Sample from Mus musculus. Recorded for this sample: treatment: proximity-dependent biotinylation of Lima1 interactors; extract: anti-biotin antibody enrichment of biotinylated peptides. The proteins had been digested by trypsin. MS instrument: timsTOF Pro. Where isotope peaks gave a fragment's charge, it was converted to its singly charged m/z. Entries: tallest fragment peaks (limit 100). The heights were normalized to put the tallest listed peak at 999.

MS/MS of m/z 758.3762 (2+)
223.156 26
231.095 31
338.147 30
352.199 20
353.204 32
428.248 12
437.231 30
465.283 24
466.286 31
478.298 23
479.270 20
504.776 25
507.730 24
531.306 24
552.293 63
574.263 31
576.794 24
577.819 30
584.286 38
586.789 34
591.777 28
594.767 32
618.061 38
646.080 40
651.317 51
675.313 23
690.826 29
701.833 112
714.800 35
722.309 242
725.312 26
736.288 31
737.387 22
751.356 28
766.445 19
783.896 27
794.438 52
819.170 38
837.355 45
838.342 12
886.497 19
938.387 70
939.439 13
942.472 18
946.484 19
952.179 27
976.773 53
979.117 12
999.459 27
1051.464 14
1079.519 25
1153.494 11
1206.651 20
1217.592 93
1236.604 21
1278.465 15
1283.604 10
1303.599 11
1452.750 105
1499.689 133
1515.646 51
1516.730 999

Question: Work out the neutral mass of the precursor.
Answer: 1514.738 Da, obtained as 2 × (m/z − 1.00728).

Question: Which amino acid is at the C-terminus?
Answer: Arginine, R.

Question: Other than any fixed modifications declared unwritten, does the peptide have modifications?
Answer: Yes, as follows: oxidation on M11.

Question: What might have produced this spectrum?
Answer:
1) ITLHITDPSDM[Oxidation]TR 0.99

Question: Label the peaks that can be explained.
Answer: 722.309: y_6, 701.833: y_12++, 938.387: y_8, 794.438: b_7, 651.317: y_11++, 837.355: y_7, 594.767: y_10++, 465.283: b_4, 766.445: a_7, 1051.464: y_9, 1283.604: y_11-H2O

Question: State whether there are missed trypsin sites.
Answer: Zero missed sites.

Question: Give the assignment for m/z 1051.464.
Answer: That peak, m/z 1051.464, is y_9: the last 9 residues (ITDPSDMTR), charge 1+.

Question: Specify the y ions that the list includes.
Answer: y6, y7, y8, y9, y10, y11 and y12.

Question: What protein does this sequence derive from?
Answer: Zinc finger protein ZPR1 (Zpr1, Q62384), residues 311 to 323.